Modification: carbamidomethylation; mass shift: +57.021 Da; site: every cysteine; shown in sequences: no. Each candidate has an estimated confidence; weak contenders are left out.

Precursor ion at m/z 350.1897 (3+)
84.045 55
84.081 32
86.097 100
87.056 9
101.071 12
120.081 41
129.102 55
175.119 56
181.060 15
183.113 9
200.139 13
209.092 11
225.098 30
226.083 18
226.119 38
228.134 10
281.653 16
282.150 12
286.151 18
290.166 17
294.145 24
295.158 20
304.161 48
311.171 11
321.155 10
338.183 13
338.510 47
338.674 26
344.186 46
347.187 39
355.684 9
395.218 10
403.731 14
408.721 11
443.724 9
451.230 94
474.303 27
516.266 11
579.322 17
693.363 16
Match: QNINKFER
How sure: firm
Mods: none; Molecular formula: C45H73N15O14; Theoretical neutral mass: 1047.5461 Da; Bond coverage: 6 of 7; Species: Homo sapiens; Observed mass: 1047.547 Da; Order not shown by the fragments: Q1-N2
Annotated peaks: y1 (175.119); y2 (304.161); y3 (451.230); y3^2 (226.119); y4 (579.322); y4^2 (290.166); y5 (693.363); y5^2 (347.187); y6^2 (403.731); y2-H2O (286.151); y4-NH3^2 (281.653); y5-NH3^2 (338.674); y6-NH3^2 (395.218); b2-H2O (225.098); b2-NH3 (226.083); b3-H2O (338.183); a1 (101.071); parent-H2O^3 (344.186); int(NI-CO) (200.139); int(NI) (228.134); E-H2O immonium (84.045); K-NH3 immonium (84.081); L/I immonium (86.097); N immonium (87.056); F immonium (120.081)

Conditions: The biological material was derived from Homo sapiens. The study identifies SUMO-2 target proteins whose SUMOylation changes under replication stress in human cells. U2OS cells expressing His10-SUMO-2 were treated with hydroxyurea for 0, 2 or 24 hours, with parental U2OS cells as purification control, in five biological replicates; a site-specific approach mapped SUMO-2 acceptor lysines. Proteins were cut into peptides with trypsin. These are HCD spectra.